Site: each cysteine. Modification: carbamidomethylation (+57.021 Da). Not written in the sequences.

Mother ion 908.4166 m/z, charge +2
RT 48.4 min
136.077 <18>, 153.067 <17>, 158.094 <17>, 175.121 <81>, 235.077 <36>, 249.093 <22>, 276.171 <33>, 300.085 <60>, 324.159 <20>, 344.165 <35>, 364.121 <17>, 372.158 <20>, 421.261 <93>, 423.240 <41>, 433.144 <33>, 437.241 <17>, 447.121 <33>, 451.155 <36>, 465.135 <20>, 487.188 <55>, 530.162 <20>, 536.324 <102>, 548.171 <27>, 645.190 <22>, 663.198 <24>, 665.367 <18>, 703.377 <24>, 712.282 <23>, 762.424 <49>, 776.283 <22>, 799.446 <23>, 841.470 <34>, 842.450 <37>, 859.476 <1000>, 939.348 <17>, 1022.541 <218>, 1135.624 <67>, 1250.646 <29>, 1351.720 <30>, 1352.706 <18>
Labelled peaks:
m/z 175.12: y1
m/z 276.17: y2
m/z 423.24: y3
m/z 536.32: y4
m/z 665.37: y5
m/z 762.42: y6
m/z 859.48: y7
m/z 1022.54: y8
m/z 1135.62: y9
m/z 1250.65: y10
m/z 1351.72: y11
m/z 465.14: b4
m/z 158.09: y1-NH3
m/z 841.47: y7-H2O
m/z 842.45: y7-NH3
m/z 300.09: b3-H2O
m/z 447.12: b4-H2O
m/z 548.17: b5-H2O
m/z 663.20: b6-H2O
m/z 776.28: b7-H2O
m/z 939.35: b8-H2O
m/z 235.08: SM[+15.9949] internal
m/z 249.09: M[+15.9949]T internal
m/z 324.16: PPE internal
m/z 364.12: M[+15.9949]TD internal
m/z 437.24: PPEL internal
m/z 451.16: DSM[+15.9949]T internal
m/z 136.08: imm. Y
Leading candidate: DDSM[+15.9949]TDLYPPELFTR
Conf.: secure, 99%
Mods: oxidation on M4; Theoretical neutral mass: 1814.8033 Da; Mass error: +8.5 ppm; Intensity explained: 85%

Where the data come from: Species: Homo sapiens. Note that fragmentation was by HCD.